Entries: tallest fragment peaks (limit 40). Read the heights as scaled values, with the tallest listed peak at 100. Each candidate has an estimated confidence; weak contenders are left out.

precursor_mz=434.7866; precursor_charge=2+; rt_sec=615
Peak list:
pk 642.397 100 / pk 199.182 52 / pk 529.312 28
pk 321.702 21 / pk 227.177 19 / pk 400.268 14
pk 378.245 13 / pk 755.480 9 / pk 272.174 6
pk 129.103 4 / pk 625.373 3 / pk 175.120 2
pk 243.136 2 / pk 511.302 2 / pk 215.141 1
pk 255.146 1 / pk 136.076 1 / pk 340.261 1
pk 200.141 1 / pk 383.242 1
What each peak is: 175.120 -> y1+ +R, 272.174 -> y2+ +P, 400.268 -> y3+ +K, 529.312 -> y4+ +E, 642.397 -> y5+ +L, 321.702 -> y5++, 755.480 -> y6+ +I, 378.245 -> y6++, 227.177 -> b2+ +LI, 340.261 -> b3+ +L, 255.146 -> y2-NH3+, 383.242 -> y3-NH3+, 511.302 -> y4-H2O+, 625.373 -> y5-NH3+, 199.182 -> a2+, 215.141 -> internal LE-CO, 243.136 -> internal LE
Best candidate: LILEKPR (prob. 0.99)
Mods: none; Calculated mass: 867.5542 Da; Precursor error: +5.1 ppm; Explained intensity: 98%; Backbone bonds with an ion: 6 of 6; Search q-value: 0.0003; From protein: DNA-directed RNA polymerase subunit omega (rpoZ, A0A8S0WHP3); Species: Acididesulfobacillus acetoxydans; Observed mass: 867.559 Da; Order not fixed by the main ion series: none

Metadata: Sample species: Acididesulfobacillus acetoxydans. Recorded for this sample: strain: DSM 29876; material: cells; medium: anoxic basal medium with glycerol and yeast extract; time: mid-exponential phase; treatment: nitrate as electron acceptor (20 mM nitrate). Digestion of the proteins employed trypsin. Instrument: Orbitrap Exploris 480, HCD.